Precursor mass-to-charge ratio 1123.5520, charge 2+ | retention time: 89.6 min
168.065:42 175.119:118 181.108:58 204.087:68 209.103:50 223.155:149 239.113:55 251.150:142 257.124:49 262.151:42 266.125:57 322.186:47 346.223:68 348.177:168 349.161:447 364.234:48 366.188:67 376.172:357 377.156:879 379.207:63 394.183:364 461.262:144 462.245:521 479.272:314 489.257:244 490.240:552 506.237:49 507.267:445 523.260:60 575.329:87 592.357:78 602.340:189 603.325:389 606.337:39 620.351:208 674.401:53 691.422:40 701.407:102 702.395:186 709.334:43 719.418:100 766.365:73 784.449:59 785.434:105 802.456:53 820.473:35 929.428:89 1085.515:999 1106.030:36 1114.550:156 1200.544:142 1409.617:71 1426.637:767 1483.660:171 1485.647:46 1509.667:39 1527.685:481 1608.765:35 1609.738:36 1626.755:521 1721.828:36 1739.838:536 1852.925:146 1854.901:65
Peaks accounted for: y1 175.119; int AH-CO 181.108; int AH 209.103; int HI-CO 223.155; b3-H2O 239.113; int HI 251.150; b3 257.124; y2 262.151; int GAH 266.125; int AHI 322.186; int HII 364.234; a4 366.188; b4-H2O 376.172; b4-NH3 377.156; int GAHI 379.207; b4 394.183; a5 479.272; b5-H2O 489.257; b5-NH3 490.240; y4-NH3 506.237; b5 507.267; y4 523.260; a6 592.357; b6-H2O 602.340; b6-NH3 603.325; b6 620.351; a7 691.422; b7-H2O 701.407; b7-NH3 702.395; b7 719.418; y6 766.365; b8-H2O 802.456; b8 820.473; y7 929.428; y9 1085.515; parent-H2O^2+ 1114.550; y10 1200.544; y12-NH3 1409.617; y12 1426.637; y13-H2O 1509.667; y13 1527.685; y14-NH3 1609.738; y14 1626.755; y15-H2O 1721.828; y15 1739.838; y16 1852.925
Likeliest peptide: QGAHIIVTPEDGVYGWNFSR
Posterior probability: 99%
Modifications: none; Molecular formula: C102H148N28O30; Theoretical neutral mass: 2245.0916 Da; Precursor mass error: -1.0 ppm; Matched intensity: 81%; Backbone bonds with an ion: 13 of 19; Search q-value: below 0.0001; Protein: Pantetheinase (VNN1, F6Z129); Protein positions: 71-90; Taxon: Equus caballus

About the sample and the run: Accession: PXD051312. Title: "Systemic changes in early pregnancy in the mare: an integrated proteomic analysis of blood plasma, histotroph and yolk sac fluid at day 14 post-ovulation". Sample from Equus caballus. enzyme=trypsin. The spectra were recorded with HCD fragmentation.